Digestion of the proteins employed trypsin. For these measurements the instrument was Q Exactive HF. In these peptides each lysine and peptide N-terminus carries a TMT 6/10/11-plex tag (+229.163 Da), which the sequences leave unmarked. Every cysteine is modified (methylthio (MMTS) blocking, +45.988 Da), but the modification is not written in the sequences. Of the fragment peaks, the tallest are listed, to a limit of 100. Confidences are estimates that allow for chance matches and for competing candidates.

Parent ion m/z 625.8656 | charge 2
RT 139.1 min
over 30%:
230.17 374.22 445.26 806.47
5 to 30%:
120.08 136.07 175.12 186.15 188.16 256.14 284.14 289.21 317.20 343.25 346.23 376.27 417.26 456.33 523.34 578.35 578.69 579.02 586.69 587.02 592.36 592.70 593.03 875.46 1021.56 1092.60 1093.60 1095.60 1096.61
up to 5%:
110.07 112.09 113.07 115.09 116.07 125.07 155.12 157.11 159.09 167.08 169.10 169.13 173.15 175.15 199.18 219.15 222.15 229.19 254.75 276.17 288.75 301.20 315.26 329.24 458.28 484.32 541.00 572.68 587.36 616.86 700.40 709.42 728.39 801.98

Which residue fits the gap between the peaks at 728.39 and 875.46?
The distance between the peaks is 147.07, which fits the residue mass of phenylalanine (F), 147.07.

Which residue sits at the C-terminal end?
Residue: lysine (K).

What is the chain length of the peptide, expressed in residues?
Its length is 7 residues.

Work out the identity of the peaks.
376.27 (y1 +K); 523.34 (y2 +F); 709.42 (y3 +W); 806.47 (y4 +P); 317.20 (b1 +S); 374.22 (b2 +G); 445.26 (b3 +A); 728.39 (b5 +PW); 875.46 (b6 +F); 289.21 (a1); 346.23 (a2); 417.26 (a3); 700.40 (a5); 616.86 (precursor-H2O(2+)); 120.08 (imm(F)); 159.09 (imm(W)); 230.17 (tag ion)

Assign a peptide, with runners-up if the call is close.
SGAPWFK, probability 99%

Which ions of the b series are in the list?
b1, b2, b3, b5 and b6.

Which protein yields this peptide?
Nexilin (Nexn, Q7TPW1, Mus musculus), residues 510 to 516; it is shared, with other genes numbering 2.

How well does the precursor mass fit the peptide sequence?
Theoretical m/z = 625.8685, thus error = -4.7 ppm.

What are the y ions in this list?
y1, y2, y3 and y4.